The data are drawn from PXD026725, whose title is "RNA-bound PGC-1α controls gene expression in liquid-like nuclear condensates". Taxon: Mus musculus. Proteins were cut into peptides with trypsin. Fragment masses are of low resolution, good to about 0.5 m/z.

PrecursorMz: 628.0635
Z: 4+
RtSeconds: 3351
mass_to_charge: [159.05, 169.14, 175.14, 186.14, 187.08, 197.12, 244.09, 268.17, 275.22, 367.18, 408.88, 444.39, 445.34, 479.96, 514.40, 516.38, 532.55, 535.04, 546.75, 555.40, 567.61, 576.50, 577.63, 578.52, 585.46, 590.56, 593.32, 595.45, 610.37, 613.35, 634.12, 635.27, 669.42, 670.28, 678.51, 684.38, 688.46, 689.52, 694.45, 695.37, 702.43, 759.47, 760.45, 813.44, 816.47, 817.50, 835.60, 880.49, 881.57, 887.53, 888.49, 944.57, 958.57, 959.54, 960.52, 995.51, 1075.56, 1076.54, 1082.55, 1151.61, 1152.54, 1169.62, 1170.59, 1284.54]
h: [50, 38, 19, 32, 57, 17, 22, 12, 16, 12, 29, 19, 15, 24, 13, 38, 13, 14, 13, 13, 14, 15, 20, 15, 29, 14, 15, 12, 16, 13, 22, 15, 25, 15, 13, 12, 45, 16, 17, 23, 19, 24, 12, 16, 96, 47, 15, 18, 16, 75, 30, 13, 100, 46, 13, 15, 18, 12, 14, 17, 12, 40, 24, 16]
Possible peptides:
  ADSSDWTHVLQDPVAAGAGDAGLKK - firm, 99%
PTMs: none; Elemental formula: C108H169N31O38; Precursor error: +0.2 ppm; Explained intensity: 55%; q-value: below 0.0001; Species: Mus musculus
Explained peaks: 159.05 is immonium W | 169.14 is b2-H2O | 187.08 is b2 | 275.22 is y2 | 408.88 is y9 2+ | 444.39 is y10 2+ | 445.34 is y4 | 479.96 is y11 2+ | 516.38 is y5 | 613.35 is y6-H2O | 669.42 is b12-H2O 2+ | 678.51 is b12 2+ | 688.46 is y7 | 689.52 is y7 isotope | 759.47 is y8 | 760.45 is y8 isotope | 813.44 is y24 3+ | 816.47 is y9 | 817.50 is y9 isotope | 887.53 is y10 | 888.49 is y10 isotope | 958.57 is y11 | 959.54 is y11 isotope